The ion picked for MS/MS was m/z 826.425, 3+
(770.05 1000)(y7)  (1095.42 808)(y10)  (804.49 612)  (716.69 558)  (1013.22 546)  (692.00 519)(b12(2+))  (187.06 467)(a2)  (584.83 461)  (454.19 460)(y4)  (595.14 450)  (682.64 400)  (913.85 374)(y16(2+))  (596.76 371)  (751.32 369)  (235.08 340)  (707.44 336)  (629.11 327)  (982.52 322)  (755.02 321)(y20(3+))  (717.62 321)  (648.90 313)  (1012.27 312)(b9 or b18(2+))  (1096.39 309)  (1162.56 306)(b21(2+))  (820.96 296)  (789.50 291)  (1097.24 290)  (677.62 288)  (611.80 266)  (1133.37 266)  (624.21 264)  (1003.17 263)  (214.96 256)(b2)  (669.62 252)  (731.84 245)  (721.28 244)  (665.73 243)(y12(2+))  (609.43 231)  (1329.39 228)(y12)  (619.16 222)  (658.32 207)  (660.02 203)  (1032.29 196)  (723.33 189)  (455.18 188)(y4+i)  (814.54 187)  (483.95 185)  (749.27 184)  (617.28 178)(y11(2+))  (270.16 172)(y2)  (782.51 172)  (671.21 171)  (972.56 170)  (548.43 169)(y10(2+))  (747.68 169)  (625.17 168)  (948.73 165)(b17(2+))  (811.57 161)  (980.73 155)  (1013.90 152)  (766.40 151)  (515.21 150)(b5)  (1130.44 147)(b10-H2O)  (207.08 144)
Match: TLANDK[Label:13C(6)15N(2)]HSHK[Label:13C(6)15N(2)]PHPVETSQPSDK[Label:13C(6)15N(2)]
How sure: almost certain, 99%
Intensity explained: 34% | Protein's organism: Homo sapiens

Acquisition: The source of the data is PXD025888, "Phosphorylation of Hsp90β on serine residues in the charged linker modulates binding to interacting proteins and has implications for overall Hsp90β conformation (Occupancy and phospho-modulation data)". Sample from Homo sapiens. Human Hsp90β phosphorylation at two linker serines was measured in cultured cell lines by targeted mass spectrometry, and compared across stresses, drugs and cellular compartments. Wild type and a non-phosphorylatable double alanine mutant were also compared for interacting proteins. Source instrument: Orbitrap Fusion. Fragments were measured at unit resolution, so match them within 0.5 m/z.